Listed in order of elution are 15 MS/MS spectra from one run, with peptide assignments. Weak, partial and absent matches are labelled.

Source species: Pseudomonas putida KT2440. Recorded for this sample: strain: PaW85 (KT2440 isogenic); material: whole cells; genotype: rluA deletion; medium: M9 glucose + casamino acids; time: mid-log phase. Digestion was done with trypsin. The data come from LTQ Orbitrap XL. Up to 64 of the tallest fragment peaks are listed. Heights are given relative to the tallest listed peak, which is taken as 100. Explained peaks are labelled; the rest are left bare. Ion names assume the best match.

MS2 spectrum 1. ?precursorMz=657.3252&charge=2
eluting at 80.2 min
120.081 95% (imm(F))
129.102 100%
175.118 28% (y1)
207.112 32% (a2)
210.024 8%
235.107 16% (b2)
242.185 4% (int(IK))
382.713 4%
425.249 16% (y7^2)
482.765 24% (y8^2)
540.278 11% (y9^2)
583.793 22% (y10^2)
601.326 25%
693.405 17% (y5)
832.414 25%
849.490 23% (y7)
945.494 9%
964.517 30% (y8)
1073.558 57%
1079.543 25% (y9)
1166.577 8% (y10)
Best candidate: FSDN[Deamidated]GVNYIKR
Assignment confidence: very strong
Molecular formula: C58H88N16O19; Intensity explained: 60%; Cleavages seen: 6 of 10; Protein: Membrane protein insertase YidC (yidC, P0A140); Protein positions: 175-185; Organism: Pseudomonas putida; Residues whose order the peaks leave open: G5-V6, N7-K10

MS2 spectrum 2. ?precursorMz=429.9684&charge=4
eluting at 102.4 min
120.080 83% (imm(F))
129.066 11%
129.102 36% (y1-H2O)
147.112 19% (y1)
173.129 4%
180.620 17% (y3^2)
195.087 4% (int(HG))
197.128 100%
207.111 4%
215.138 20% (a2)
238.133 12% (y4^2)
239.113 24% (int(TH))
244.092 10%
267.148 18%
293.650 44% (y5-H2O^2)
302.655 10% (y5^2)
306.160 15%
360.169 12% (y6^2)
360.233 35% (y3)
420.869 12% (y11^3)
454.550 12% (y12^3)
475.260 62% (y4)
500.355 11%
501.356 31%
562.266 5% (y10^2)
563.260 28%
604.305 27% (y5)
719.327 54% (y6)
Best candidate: ELLTHGFTVDEN[Deamidated]GRK
Assignment confidence: very strong
Molecular formula: C74H117N21O26; Intensity explained: 68%; Cleavages seen: 8 of 14; Protein: Isoleucine--tRNA ligase (ileS, Q88Q92); Protein positions: 594-608; Organism: Pseudomonas putida; Residues whose order the peaks leave open: E1-L3, G6-V9, G13-R14

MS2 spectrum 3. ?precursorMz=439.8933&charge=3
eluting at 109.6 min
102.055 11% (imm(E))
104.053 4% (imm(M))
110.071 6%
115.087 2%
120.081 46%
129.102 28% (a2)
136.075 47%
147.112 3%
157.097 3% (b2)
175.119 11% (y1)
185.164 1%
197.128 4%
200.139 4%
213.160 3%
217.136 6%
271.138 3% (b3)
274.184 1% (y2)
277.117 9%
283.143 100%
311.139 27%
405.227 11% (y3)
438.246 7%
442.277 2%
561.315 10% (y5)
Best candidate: GVNINEEGVMVR with an M+1 precursor
Assignment confidence: strong
Molecular formula: C54H93N17O19S; Intensity explained: 23%; Cleavages seen: 6 of 11; Protein: Adhesin (PP_0765, Q88PT3); Protein positions: 276-287; Organism: Pseudomonas putida; Residues whose order the peaks leave open: G1-V2, I4-E7, G8-V9

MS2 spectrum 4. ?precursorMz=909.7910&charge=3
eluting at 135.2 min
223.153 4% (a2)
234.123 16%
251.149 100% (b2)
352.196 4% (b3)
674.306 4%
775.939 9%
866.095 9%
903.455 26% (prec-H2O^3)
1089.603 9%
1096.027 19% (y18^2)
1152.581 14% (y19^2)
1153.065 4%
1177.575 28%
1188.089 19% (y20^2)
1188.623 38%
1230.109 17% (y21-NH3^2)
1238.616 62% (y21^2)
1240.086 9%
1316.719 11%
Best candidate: LHTAISDLEVENHDEKGHLWNLR with an M+1 precursor
Assignment confidence: weak

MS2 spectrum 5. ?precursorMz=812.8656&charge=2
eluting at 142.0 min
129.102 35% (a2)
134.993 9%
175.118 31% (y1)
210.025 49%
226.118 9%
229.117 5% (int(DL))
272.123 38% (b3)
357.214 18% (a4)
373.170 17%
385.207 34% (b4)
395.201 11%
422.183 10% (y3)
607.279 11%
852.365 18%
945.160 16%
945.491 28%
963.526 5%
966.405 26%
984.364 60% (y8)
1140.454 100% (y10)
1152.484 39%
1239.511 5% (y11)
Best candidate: VGDLVGVGC[Carbamidomethyl]MVDSC[Carbamidomethyl]R with an M+1 precursor
Assignment confidence: strong
Other possibilities: GSVEVWNGGMPDGYR with an M+1 precursor - very weak; VGDLVGVGC[Carbamidomethyl]M[Oxidation]VDAC[Carbamidomethyl]R with an M+1 precursor - very weak
Molecular formula: C64H110N20O23S3; Intensity explained: 58%; Cleavages seen: 6 of 14; Protein: Coniferyl alcohol dehydrogenase (calA, Q88K65); Protein positions: 81-95; Organism: Pseudomonas putida; Residues whose order the peaks leave open: V1-D3, G6-V7, G8-D12, S13-C14

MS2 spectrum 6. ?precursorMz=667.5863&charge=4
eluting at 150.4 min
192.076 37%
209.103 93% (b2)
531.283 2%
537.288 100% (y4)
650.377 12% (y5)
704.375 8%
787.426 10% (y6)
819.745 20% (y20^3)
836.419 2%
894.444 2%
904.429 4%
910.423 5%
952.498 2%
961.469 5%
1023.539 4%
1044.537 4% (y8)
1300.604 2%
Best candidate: AHPTFFAEHDELLIEQHIPHQR with an M+2 precursor
Assignment confidence: weak

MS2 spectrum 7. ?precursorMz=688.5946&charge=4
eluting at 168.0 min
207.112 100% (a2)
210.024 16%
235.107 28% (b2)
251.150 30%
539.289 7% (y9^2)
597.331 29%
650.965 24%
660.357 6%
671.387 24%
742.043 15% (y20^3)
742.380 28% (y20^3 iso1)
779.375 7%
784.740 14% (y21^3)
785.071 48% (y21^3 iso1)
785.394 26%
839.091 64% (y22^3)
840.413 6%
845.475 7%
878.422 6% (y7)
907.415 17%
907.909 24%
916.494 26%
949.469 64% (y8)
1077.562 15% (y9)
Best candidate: AYYQSRPLSFDSSAVKAEFQGIER with an M+2 precursor
Assignment confidence: strong
Molecular formula: C123H185N33O39; Intensity explained: 62%; Cleavages seen: 6 of 23; Protein: Flavohemoglobin expression-modulating QEGLA motif protein (PP_1499, Q88MS0); Protein positions: 69-92; Organism: Pseudomonas putida; Residues whose order the peaks leave open: A1-Y2, S5-V15, E18-R24

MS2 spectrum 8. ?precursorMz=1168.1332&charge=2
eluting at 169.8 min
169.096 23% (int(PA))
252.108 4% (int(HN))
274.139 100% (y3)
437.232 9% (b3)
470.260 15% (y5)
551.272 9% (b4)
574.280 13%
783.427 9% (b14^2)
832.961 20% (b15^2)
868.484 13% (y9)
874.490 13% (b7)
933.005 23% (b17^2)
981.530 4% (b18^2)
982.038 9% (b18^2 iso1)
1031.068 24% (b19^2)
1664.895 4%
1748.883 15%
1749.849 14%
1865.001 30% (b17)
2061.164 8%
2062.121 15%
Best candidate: WLHNPLLPVHASTVVAEPVPAS with an M+1 precursor
Assignment confidence: strong
Molecular formula: C109H168N28O29; Intensity explained: 81%; Cleavages seen: 9 of 21; Protein: Lipase (PP_2083, Q88L52); Protein positions: 309-330; Organism: Pseudomonas putida; Residues whose order the peaks leave open: W1-H3, P5-L7, P8-T13, A16-E17, P20-S22

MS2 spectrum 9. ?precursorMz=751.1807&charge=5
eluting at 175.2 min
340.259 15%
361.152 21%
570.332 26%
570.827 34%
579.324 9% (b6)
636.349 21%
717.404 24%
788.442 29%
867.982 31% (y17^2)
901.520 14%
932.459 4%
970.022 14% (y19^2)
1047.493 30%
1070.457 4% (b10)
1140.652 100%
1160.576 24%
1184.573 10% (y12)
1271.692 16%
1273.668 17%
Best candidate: HAVLASESDC[Carbamidomethyl]LQASTELGFPLIVKPAHEGSSIGMAK with an M+1 precursor
Assignment confidence: weak

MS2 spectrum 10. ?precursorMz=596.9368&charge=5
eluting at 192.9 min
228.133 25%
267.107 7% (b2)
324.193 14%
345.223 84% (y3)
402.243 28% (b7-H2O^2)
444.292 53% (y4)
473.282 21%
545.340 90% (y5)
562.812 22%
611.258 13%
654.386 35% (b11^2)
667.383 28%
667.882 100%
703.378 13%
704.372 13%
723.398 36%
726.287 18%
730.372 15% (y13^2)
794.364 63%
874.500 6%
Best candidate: EHTLLKVPYLLVIGDREVETQTVAVR with an M+2 precursor
Assignment confidence: weak

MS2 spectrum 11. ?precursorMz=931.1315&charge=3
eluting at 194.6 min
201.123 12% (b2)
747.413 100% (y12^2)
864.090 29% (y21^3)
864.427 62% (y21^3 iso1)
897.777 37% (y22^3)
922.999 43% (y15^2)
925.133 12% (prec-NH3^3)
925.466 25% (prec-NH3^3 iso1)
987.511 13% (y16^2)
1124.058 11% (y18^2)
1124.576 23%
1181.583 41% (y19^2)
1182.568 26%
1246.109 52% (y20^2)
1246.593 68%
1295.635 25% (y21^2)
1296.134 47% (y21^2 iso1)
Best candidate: VTVEDC[Carbamidomethyl]LEHVDNRFELVMLSTKR with an M+1 precursor
Assignment confidence: strong
Molecular formula: C119H196N34O39S2; Intensity explained: 81%; Cleavages seen: 8 of 22; Protein: DNA-directed RNA polymerase subunit omega (rpoZ, Q88C82); Protein positions: 4-26; Organism: Pseudomonas putida; Residues whose order the peaks leave open: C6-L7, H9-D11, N12-R23

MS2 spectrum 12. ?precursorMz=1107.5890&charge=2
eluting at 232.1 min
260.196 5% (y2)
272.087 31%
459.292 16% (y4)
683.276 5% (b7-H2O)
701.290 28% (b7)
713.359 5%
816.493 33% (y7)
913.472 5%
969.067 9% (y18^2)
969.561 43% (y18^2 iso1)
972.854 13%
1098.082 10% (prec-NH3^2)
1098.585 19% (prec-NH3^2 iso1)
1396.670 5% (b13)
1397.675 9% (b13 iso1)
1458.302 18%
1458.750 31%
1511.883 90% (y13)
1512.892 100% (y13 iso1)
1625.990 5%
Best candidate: C[Carbamidomethyl]DGPSALPLDKLEPFLAQIK with an M+2 precursor
Assignment confidence: strong
Molecular formula: C100H162N24O30S; Intensity explained: 78%; Cleavages seen: 5 of 19; Protein: 2-dehydro-3-deoxyphosphooctonate aldolase 2 (kdsA2, Q88LX0); Protein positions: 246-265; Organism: Pseudomonas putida; Residues whose order the peaks leave open: C1-D2, G3-L7, P8-E13, P14-L16, A17-Q18, I19-K20

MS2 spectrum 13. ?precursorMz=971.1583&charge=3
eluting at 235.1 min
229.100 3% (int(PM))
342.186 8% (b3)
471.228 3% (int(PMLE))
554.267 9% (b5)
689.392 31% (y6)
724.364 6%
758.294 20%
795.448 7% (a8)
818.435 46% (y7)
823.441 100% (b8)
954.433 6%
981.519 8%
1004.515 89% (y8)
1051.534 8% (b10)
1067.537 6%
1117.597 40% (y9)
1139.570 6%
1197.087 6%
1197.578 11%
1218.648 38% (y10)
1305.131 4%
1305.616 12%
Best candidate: ARNPN[Deamidated]GLVPMLEDGDLTLWESNTIVR
Assignment confidence: moderate
Other possibilities: ARN[Deamidated]PNGLVPMLEDGDLTLWESNTIVR - very weak
Protein: Glutathione S-transferase reducing arsenate to arsenite (gstB, Q88LN5); Protein positions: 46-71; Organism: Pseudomonas putida

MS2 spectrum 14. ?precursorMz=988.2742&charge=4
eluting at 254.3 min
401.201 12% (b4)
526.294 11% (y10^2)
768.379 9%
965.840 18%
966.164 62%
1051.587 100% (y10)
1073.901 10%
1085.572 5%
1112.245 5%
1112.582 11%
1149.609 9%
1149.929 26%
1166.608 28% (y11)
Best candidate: SLEAVLDGFKGERFEAPGLSIDLSHIDPPALQALADR with an M+2 precursor
Assignment confidence: very weak
Other possibilities: SLEAVLDGFKGERFEAPGISIDLSHIDPPALQALADR with an M+2 precursor - very weak; SLEAVLDGFKGERFEAPGISIDISHIDPPALQALADR with an M+2 precursor - very weak

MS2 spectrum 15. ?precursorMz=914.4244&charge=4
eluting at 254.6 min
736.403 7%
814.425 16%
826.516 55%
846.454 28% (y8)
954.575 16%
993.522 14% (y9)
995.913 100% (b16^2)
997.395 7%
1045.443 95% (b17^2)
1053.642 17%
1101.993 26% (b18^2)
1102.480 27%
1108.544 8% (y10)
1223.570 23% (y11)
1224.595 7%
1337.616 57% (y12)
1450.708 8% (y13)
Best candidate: MKEAVSEMVHYDEYDYVIINDDFDTALADLK with an M+2 precursor
Assignment confidence: strong
Molecular formula: C162H242N36O56S2; Intensity explained: 70%; Cleavages seen: 8 of 30; Protein: Guanylate kinase (gmk, Q88C87); Protein positions: 150-180; Organism: Pseudomonas putida; Residues whose order the peaks leave open: M1-Y16, D24-K31